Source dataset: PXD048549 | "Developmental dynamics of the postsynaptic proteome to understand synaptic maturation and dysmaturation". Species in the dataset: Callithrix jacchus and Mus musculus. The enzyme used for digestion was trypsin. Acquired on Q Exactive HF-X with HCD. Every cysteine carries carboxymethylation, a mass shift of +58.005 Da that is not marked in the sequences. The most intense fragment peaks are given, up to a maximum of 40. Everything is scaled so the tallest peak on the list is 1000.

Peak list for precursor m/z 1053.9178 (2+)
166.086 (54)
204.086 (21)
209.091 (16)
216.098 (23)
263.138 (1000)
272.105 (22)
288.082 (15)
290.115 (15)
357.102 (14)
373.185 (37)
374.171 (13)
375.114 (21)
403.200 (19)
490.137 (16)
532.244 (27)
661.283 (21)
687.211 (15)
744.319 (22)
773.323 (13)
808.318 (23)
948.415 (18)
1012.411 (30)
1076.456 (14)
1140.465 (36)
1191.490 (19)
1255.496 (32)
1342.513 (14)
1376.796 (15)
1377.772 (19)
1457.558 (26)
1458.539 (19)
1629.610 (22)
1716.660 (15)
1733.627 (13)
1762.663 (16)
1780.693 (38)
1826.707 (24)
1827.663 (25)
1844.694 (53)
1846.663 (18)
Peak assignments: 166.086 y1, 263.138 y2, 290.115 b2, 403.200 b3, 532.244 b4, 661.283 b5, 808.318 b6, 1012.411 b8, 1140.465 b9, 1255.496 b10, 1342.513 b11, 1457.558 b12, 1629.610 b14, 1844.694 b16, 373.185 y3-H2O, 374.171 y3-NH3, 272.105 b2-H2O, 744.319 b6-CH4SO, 948.415 b8-CH4SO, 1191.490 b10-CH4SO, 1780.693 b16-CH4SO, 1827.663 b16-NH3, 216.098 int. SQ, 288.082 int. DGD, 375.114 int. DSDG
Peptide matches:
#1 CKLEEM[+15.9949]GFQDSDGDSQPF (confidence 99%)
Modifications: oxidation on M6
Elemental formula: C87H127N21O36S2
Theoretical neutral mass: 2105.8194 Da
Explained intensity: 87%
Bond coverage: 13 of 17
Precursor neutral mass: 2105.821 Da
Order not fixed by the main ion series: C1-K2, G7-F8, G13-D14, S15-Q16